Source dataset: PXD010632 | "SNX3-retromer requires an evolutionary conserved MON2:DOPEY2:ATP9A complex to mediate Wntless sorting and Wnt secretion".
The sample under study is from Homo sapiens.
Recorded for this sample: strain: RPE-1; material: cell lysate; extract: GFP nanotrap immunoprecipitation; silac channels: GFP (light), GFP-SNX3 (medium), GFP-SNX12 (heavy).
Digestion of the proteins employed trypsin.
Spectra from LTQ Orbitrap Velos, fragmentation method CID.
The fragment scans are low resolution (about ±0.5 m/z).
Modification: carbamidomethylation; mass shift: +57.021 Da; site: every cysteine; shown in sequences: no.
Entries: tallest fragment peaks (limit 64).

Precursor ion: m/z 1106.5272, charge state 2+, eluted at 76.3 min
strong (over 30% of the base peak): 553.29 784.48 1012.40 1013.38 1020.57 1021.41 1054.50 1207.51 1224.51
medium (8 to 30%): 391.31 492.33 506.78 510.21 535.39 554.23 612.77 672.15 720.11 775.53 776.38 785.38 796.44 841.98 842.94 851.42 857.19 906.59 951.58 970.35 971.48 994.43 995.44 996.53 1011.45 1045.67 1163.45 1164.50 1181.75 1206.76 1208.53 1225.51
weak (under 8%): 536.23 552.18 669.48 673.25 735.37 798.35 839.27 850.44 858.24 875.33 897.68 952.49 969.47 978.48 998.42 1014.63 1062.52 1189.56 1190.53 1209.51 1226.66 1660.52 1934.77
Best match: GDVEEDETIPDSEQDIR(+6.02)PR(+6.02)
Confidence: 99%
Calculated mass: 2211.0330 Da
Mass error: +3.1 ppm
Bond coverage: 11 of 18
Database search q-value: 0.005
Protein match: Transportin-1 (TNPO1, Q92973)
Position in protein: 328-346
Organism: Homo sapiens
Residues whose order the peaks leave open: G1-D2, V3-E4, P10-D11, S12-E13, Q14-D15, I16-R17, P18-R19
Identified fragments:
mz,ion
553.29,y4
796.44,y6
1012.40,y8
1224.51,y10
612.77,y10^2
669.48,y11^2
720.11,y12^2
784.48,y13^2
841.98,y14^2
906.59,y15^2
1020.57,y17^2
875.33,b8
1934.77,b17
535.39,y4-18
994.43,y8-18
995.44,y8-17
1207.51,y10-17
775.53,y13-18^2
1011.45,y17-18^2
857.19,b8-18
970.35,b9-18
554.23,y4+i
858.24,b8-18+i
971.48,b9-18+i
996.53,y8-17+i
1013.38,y8+i
1208.53,y10-17+i
1225.51,y10+i